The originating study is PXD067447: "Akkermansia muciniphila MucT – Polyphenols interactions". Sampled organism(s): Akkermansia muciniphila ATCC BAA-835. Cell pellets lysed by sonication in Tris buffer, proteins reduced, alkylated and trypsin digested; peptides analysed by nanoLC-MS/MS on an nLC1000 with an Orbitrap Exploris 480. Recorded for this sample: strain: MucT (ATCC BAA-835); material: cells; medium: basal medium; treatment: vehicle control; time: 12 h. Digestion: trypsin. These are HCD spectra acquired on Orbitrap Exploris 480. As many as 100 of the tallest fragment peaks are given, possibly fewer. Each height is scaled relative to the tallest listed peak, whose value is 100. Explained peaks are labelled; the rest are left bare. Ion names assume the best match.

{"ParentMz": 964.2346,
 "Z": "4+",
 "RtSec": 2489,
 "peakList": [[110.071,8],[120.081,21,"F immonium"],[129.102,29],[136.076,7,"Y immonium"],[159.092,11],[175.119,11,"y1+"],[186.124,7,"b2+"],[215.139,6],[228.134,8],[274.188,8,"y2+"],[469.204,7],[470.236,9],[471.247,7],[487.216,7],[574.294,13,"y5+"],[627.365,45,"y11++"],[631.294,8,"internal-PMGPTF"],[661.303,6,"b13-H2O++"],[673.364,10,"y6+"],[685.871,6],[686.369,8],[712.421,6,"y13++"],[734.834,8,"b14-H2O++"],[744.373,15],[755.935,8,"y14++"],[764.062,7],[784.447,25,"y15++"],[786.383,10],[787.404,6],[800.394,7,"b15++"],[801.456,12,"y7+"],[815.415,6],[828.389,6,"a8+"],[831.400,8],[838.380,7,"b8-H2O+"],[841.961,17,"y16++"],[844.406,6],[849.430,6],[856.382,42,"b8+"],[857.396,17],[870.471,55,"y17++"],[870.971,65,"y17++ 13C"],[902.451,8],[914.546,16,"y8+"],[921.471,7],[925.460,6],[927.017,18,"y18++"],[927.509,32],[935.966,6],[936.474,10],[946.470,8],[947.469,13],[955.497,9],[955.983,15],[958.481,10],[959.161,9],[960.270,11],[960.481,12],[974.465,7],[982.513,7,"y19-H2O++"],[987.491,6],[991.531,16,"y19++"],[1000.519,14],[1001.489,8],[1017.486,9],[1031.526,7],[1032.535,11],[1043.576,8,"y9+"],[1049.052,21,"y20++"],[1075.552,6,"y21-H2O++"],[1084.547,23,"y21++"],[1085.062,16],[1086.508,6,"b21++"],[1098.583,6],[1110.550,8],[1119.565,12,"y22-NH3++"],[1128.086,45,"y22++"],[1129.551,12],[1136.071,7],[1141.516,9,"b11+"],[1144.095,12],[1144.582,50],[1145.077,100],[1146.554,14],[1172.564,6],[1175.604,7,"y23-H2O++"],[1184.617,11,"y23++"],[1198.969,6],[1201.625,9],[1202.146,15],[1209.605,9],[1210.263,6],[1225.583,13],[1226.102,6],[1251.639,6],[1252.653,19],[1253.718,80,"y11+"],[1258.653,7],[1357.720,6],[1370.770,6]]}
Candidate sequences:
1) GKSYDSFAPMGPTFISADELGDGSGIPLELKVNGEVR [0.99]
Modifications: none | Monoisotopic mass: 3852.8880 Da | Precursor mass error: +5.5 ppm | Intensity explained: 48% | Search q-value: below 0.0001 | Protein match: 5-oxopent-3-ene-1,2,5-tricarboxylate decarboxylase (Amuc_0064, B2ULC0) | Organism: Akkermansia muciniphila | Neutral mass: 3852.909 Da